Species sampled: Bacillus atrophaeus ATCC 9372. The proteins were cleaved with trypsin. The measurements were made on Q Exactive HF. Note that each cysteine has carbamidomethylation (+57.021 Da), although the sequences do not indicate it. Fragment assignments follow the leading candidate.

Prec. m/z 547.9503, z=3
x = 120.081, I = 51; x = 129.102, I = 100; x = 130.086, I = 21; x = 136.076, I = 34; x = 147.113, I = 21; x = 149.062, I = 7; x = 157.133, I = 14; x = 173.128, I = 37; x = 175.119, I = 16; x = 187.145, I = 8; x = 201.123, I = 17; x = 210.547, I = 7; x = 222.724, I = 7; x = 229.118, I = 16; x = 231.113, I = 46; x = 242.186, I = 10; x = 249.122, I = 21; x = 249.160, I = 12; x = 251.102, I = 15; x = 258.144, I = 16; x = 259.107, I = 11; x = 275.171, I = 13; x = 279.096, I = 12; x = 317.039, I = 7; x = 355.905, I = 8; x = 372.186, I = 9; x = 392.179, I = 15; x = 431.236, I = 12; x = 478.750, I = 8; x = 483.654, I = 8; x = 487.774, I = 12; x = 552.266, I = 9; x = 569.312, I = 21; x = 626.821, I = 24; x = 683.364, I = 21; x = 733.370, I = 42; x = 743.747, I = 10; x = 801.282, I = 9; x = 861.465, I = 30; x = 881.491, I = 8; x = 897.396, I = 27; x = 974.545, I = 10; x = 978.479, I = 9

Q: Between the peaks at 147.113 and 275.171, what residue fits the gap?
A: The residue matching the gap of 128.058 is glutamine (Q), residue mass 128.059.

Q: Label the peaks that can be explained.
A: y1 +K 147.113; y2 +Q 275.171; y6 733.370; y7 +K 861.465; y7²⁺ 431.236; y8 +L 974.545; y8²⁺ 487.774; y9²⁺ +Y 569.312; y10²⁺ +D 626.821; y11²⁺ +L 683.364; y1-H2O 129.102; y1-NH3 130.086; y2-NH3 258.144; b2-H2O 259.107; b3-H2O 372.186; b8-H2O 978.479; a2 249.122; LD-CO internal 201.123; LD internal 229.118; LK internal 242.186; DY-CO internal 251.102; DY internal 279.096; LDY internal 392.179; immonium F 120.081; immonium Y 136.076

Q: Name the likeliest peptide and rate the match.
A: EFLDYLKSEEIQK [0.99]

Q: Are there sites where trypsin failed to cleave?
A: 1, located after K7.